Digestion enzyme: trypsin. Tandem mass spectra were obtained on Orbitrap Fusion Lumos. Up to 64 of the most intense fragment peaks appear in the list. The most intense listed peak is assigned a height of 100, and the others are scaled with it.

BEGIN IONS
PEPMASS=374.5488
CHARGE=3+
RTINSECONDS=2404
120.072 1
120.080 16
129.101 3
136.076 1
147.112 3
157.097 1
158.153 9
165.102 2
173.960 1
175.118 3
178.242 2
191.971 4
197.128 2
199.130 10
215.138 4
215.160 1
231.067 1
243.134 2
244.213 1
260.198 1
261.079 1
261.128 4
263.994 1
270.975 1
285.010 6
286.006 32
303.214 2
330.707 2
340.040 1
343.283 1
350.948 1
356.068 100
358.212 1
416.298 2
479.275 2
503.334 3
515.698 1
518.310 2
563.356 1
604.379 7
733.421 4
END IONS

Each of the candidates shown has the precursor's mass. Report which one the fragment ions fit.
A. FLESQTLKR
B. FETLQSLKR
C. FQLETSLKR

Answer: C
Ion types: b and y; matched: 3 for A, 4 for B and 6 for C.

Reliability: 99%
Fragment matches: 120.080 imm. F; 604.379 y5; 733.421 y6; 175.118 y1; 503.334 y4; 479.275 y8-NH3²⁺; 416.298 y3; 303.214 y2; 358.212 y6-H2O²⁺